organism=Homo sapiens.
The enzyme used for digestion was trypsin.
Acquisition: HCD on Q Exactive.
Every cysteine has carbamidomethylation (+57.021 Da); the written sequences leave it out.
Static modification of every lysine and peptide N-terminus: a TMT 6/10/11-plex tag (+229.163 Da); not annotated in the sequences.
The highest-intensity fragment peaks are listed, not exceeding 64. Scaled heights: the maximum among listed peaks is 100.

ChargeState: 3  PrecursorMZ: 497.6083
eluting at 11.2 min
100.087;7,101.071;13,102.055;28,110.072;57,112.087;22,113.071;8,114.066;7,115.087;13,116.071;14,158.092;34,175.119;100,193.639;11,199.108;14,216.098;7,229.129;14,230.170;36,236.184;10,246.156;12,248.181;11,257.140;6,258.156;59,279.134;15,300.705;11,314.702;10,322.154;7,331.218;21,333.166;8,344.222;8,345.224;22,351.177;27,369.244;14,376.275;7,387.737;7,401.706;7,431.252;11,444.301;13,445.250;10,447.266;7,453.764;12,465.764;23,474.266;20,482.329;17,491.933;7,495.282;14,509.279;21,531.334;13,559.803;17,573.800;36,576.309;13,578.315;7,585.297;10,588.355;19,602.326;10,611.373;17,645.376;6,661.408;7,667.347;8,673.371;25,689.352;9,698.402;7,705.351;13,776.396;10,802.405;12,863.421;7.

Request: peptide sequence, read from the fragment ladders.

Precursor: m/z 497.6083; charge: 3+; neutral mass: 1489.803 Da.

y series, read from the C-terminus, starting from water plus a proton (19.018):
y1 175.119: +156.101 = R
y2 246.156: +71.037 = A
y3 345.224: +99.068 = V
y4 474.266: +129.042 = E
y5 602.326: +128.060 = Q
y6 689.352: +87.026 = S
y7 776.396: +87.044 = S
y8 863.421: +87.025 = S
From the final y ion to the whole peptide (MH+): 627.39 = a stretch that the mass alone does not identify

Reading, N- to C-terminus: [627.39]SSSQEVAR (unresolved stretches are given as masses).

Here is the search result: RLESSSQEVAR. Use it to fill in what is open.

Gap 627.39 -> (+229.16)-RLE (627.391)
Its calculated mass is 1489.805 Da, and the precursor gives 1489.803.

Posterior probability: 99%
Assignments: y1 175.119, y2 246.156, y3 345.224, y4 474.266, y5 602.326, y6 689.352, y7 776.396, y8 863.421, b1^2 193.639, b3^2 314.702, b6^2 445.250, b7^2 509.279, b8^2 573.800, y1-NH3 158.092, y2-NH3 229.129, y5-NH3 585.297, b2-NH3 482.329, b3-NH3 611.373, b4-NH3 698.402, precursor-NH3^3 491.933, immonium Q 101.071, immonium E 102.055, immonium R-NH3 112.087, tag ion 230.170